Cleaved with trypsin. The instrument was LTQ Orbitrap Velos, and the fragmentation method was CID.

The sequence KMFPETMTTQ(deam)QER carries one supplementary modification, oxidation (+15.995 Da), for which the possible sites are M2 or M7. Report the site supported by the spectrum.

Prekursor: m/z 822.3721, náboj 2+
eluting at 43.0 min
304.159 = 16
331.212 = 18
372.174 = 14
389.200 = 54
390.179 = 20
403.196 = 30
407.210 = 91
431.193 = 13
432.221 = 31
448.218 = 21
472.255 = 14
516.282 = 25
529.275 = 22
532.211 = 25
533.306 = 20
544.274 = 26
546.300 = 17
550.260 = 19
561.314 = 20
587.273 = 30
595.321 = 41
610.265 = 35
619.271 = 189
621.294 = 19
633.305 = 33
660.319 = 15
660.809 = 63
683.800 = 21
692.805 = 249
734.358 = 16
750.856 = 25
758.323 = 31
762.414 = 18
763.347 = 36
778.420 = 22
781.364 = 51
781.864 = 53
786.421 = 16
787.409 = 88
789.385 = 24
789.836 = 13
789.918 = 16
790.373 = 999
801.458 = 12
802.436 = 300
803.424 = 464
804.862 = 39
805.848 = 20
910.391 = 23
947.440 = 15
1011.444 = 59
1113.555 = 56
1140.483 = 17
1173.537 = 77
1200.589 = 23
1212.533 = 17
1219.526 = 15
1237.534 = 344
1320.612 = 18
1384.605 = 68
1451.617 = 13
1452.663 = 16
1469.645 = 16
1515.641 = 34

The peptide is KMFPETM(ox)TTQ(deam)QER, with the modification on M7. The observation of y10 2+ at 619.271, y11 2+ at 692.805 and y10 at 1237.534 is consistent with M7 and inconsistent with M2.

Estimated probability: 0.95
Assignments: 790.37 precursor-CH4SO 2+; 1237.53 y10; 692.81 y11 2+; 619.27 y10 2+; 407.21 b3; 1173.54 y10-CH4SO; 1384.61 y11; 660.81 y11-CH4SO 2+; 1011.44 y8; 389.20 b3-H2O; 763.35 y6; 610.27 y10-H2O 2+; 1515.64 y12; 633.31 b5; 758.32 y12 2+; 432.22 y3; 587.27 y10-CH4SO 2+; 910.39 y7; 683.80 y11-H2O 2+; 390.18 b3-NH3; 1320.61 y11-CH4SO; 1212.53 b10; 1140.48 y9; 734.36 b6; 304.16 y2; 947.44 y8-CH4SO; 1219.53 y10-H2O; 1451.62 b12-H2O